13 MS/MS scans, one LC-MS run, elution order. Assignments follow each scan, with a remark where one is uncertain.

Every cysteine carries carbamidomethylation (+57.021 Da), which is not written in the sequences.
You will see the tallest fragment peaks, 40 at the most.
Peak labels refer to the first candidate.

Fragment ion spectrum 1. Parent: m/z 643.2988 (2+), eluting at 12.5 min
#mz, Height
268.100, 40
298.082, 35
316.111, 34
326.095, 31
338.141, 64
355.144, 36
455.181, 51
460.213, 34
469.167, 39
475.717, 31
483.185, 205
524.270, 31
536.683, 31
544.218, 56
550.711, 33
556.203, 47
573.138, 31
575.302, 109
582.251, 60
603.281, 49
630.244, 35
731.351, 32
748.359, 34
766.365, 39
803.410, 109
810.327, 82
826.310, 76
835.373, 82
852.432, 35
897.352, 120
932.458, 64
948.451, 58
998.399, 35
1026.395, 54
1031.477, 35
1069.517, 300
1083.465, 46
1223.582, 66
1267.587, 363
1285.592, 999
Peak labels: 575.302 is y5; 803.410 is y7; 932.458 is y8; 1069.517 is y9; 483.185 is b4; 582.251 is b5; 826.310 is b7; 897.352 is b8; 1026.395 is b9; 998.399 is a9; 1285.592 is prec; 316.111 is internal EDA
Top hit: SEHEVEDAELK
How sure: 99%
Precursor mass error: -0.3 ppm; Cleavages seen: 8 of 10; Measured neutral mass: 1284.583 Da

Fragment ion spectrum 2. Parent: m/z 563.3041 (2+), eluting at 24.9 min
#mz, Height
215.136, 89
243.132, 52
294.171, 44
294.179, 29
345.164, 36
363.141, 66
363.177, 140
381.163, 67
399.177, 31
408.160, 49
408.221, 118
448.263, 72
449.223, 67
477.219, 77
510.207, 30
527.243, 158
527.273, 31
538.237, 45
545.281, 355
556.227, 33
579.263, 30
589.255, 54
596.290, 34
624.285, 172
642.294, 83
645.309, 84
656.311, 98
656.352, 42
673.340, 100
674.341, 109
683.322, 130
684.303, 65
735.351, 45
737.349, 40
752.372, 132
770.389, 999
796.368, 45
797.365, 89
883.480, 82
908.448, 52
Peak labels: 294.179 is y2; 408.221 is y3; 545.281 is y4; 673.340 is y5; 770.389 is y6; 883.480 is y7; 243.132 is b2; 527.273 is y4-18; 656.311 is y5-17; 215.136 is a2; 363.177 is internal PQH; 399.177 is internal HNF; 477.219 is internal PQHN; 624.285 is internal PQHNF
Top hit: EIIPQHNFK
How sure: 99%
Precursor mass error: -3.7 ppm; Cleavages seen: 6 of 8; Measured neutral mass: 1124.594 Da

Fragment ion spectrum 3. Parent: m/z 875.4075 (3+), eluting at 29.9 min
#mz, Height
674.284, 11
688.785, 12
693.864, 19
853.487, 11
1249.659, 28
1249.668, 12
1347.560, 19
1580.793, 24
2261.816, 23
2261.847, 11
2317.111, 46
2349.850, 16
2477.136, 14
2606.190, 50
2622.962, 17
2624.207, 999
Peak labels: 853.487 is y8; 1249.668 is y12; 693.864 is y13^2; 1580.793 is y15; 2317.111 is y22; 2477.136 is y23; 2624.207 is prec
Top hit: FCGHENLADGHHPGNQPILSPGNR
How sure: 90%
Precursor mass error: -3.5 ppm; Cleavages seen: 6 of 23; Source protein: Vitamin K-dependent protein C (c1r, A0A8C9YN25); Location: 117-140; Measured neutral mass: 2623.201 Da

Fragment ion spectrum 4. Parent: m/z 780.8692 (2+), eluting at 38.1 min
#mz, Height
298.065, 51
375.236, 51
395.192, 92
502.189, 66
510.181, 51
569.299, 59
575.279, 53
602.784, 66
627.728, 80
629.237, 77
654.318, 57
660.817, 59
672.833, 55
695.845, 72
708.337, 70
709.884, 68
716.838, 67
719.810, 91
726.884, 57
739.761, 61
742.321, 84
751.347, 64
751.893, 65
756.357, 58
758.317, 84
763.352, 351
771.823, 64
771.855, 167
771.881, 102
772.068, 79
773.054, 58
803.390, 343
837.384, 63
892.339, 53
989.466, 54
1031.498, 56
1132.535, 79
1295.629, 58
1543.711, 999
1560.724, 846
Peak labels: 803.390 is y7; 1031.498 is y9; 1132.535 is y10; 1295.629 is y11; 716.838 is y12^2; 837.384 is b7-18; 771.855 is prec-18^2; 1560.724 is prec
Top hit: QHYTDLPDSLSER
How sure: 90%
Precursor mass error: +1.4 ppm; Cleavages seen: 5 of 12; Source protein: Laminin subunit alpha-4 (lama4, A0A8D0DC37); Location: 1532-1544; Measured neutral mass: 1559.724 Da

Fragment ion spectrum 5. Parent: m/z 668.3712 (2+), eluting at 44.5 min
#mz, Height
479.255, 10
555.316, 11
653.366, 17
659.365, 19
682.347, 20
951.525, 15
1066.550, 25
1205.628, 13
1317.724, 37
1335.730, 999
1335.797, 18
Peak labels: 682.347 is y6; 951.525 is y9; 1066.550 is y10; 555.316 is b5; 1205.628 is y11-17; 659.365 is prec-18^2; 1335.730 is prec
Top hit: IRDGLVSVSSFR
How sure: 90%
Precursor mass error: -2.1 ppm; Cleavages seen: 4 of 11; Source protein: Complement component 5 (c5, A0A8C9XJE4); Location: 1062-1073; Measured neutral mass: 1334.728 Da

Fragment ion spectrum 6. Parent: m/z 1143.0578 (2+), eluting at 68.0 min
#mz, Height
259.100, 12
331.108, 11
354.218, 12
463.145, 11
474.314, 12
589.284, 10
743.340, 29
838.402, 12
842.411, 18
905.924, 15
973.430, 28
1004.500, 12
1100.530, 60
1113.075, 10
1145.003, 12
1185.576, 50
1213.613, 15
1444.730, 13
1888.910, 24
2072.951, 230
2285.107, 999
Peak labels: 1100.530 is y10; 1213.613 is y11; 1888.910 is y17; 2072.951 is y19; 743.340 is b7; 842.411 is b8; 1185.576 is b11; 2285.107 is prec
Top hit: VIPSCADVTEIPAPCSDNIVK
How sure: 90%
Precursor mass error: -3.0 ppm; Cleavages seen: 6 of 20; Source protein: von Willebrand factor (vwf, A0A8D0AKC3); Location: 1013-1033; Measured neutral mass: 2284.101 Da

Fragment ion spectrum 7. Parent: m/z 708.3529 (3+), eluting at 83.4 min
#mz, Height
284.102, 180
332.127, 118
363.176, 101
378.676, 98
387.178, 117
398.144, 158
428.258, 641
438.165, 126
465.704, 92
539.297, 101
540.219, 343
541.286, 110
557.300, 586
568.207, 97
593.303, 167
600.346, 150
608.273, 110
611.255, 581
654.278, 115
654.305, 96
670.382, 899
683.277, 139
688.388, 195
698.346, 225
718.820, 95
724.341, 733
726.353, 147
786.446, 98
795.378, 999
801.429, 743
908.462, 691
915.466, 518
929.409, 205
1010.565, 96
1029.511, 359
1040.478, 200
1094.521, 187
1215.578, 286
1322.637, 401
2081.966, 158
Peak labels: 428.258 is y4; 557.300 is y5; 670.382 is y6; 801.429 is y7; 915.466 is y8; 1029.511 is y9; 1215.578 is y10; 540.219 is b5; 611.255 is b6; 724.341 is b7; 795.378 is b8; 908.462 is b9; 1322.637 is b12; 539.297 is y5-18; 718.820 is b13-17^2; 332.127 is internal AEM
Top hit: AHAEMAIALWNNMLEPVGR
How sure: 99%
Precursor mass error: -3.9 ppm; Cleavages seen: 11 of 18; Measured neutral mass: 2122.037 Da

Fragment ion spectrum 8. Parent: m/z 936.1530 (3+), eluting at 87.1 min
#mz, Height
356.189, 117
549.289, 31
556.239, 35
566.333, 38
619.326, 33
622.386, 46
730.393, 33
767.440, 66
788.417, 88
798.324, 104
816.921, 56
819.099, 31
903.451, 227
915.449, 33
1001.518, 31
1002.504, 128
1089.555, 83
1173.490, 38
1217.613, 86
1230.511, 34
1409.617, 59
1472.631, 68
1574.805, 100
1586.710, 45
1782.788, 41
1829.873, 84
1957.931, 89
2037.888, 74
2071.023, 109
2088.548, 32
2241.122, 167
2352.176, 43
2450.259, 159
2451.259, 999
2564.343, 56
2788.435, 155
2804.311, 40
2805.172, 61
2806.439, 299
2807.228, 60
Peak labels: 1829.873 is y15; 915.449 is y15^2; 1957.931 is y16; 2071.023 is y17; 2241.122 is y19; 2451.259 is y21; 2564.343 is y22; 356.189 is b3; 566.333 is b5; 1217.613 is y21-17^2; 2806.439 is prec; 622.386 is internal PIGLLQ
Top hit: QNIPIGLLQPAPAVFYDYYEPNRK
How sure: 90%
Precursor mass error: -4.2 ppm; Cleavages seen: 6 of 23; Source protein: Complement C4B (Chido/Rodgers blood group) (c4b, A0A8D0CMF4); Location: 1509-1532; Measured neutral mass: 2805.437 Da

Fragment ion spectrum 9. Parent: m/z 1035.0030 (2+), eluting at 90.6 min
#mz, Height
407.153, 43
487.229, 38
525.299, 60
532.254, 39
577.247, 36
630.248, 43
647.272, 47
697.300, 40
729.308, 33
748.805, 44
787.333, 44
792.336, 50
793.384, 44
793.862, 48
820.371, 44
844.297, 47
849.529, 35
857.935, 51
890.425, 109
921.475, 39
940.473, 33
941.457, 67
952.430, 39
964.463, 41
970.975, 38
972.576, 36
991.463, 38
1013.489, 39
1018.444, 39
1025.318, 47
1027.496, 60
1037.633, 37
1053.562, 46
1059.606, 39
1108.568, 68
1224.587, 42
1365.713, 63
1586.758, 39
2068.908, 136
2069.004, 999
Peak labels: 1365.713 is y12; 890.425 is y16^2; 532.254 is b5; 647.272 is b6; 1018.444 is b10; 630.248 is b6-17; 787.333 is b8-18
Top hit: AAFQNDGTNVLEAMEFAIK
How sure: 90%
Precursor mass error: -1.0 ppm; Cleavages seen: 5 of 18; Source protein: Collagen type VI alpha 1 chain (col6a1, A0A8C9X8F8); Location: 755-773; Measured neutral mass: 2067.991 Da

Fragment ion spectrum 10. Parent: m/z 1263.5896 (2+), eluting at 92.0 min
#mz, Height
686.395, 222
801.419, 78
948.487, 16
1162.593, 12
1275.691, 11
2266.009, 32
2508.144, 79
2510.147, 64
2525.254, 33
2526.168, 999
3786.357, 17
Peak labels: 686.395 is y6; 801.419 is y7; 948.487 is y8; 2266.009 is y21; 2526.168 is prec
Top hit: IFTGNSDSDDEALNVFDPPLFGR
How sure: 60%
Measured neutral mass: 2525.165 Da

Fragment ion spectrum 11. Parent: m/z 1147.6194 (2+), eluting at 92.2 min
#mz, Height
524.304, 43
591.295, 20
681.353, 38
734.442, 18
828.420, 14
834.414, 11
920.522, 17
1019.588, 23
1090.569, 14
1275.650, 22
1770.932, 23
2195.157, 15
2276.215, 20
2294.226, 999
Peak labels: 1090.569 is y10; 1275.650 is y12; 1770.932 is y16; 2195.157 is y20; 524.304 is b5; 734.442 is b7; 920.522 is b8; 1019.588 is b9; 2294.226 is prec
Top hit: VPVLDPLWVGQSVTTEEGLVR
How sure: 90%
Precursor mass error: -3.3 ppm; Cleavages seen: 6 of 20; Source protein: Biotinidase (LOC116066871, A0A8C9ZR97); Location: 311-331; Measured neutral mass: 2293.224 Da

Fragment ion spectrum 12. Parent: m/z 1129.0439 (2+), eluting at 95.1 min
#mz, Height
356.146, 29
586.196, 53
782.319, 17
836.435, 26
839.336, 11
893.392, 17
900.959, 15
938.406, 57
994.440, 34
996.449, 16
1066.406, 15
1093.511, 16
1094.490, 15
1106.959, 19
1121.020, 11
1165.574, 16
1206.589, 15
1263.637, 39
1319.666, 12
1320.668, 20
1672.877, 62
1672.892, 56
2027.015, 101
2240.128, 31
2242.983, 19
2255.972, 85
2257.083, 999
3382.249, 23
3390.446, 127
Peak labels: 893.392 is y7; 994.440 is y8; 1093.511 is y9; 1206.589 is y10; 1319.666 is y11; 836.435 is y15^2; 900.959 is y16^2; 2027.015 is y18; 586.196 is b5; 782.319 is b7; 839.336 is b8; 938.406 is b9; 1263.637 is b12; 2257.083 is prec; 356.146 is internal PEE; 1320.668 is y11+i
Top hit: DDPEEPVGVLIVTWENM[+15.9949]AAR
How sure: 99%
Precursor mass error: -0.0 ppm; Cleavages seen: 10 of 19; Source protein: Nidogen 1 (LOC116058469, A0A8C9XTJ2); Location: 135-154; Measured neutral mass: 2256.073 Da

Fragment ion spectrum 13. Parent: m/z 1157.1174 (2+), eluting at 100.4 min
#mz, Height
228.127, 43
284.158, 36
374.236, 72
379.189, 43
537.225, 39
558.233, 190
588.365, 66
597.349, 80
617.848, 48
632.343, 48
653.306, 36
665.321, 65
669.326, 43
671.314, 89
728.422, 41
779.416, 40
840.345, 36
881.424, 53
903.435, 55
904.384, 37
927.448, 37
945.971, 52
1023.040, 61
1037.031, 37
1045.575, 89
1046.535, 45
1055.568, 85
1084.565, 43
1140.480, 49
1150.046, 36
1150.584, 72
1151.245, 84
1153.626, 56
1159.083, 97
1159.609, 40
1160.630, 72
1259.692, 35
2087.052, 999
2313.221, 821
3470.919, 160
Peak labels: 374.236 is y3; 588.365 is y5; 1045.575 is y9; 1160.630 is y10; 1259.692 is y11; 945.971 is y16^2; 2087.052 is y18; 597.349 is b6; 1153.626 is b10; 2313.221 is prec; 284.158 is internal PVS; 665.321 is internal PVSSFF
Top hit: LIPVSSFFYVDSQELTINIK
How sure: 90%
Precursor mass error: -4.4 ppm; Cleavages seen: 8 of 19; Measured neutral mass: 2312.220 Da

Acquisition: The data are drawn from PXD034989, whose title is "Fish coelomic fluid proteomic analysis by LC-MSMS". Digest: trypsin. Analysis was carried out on timsTOF Pro.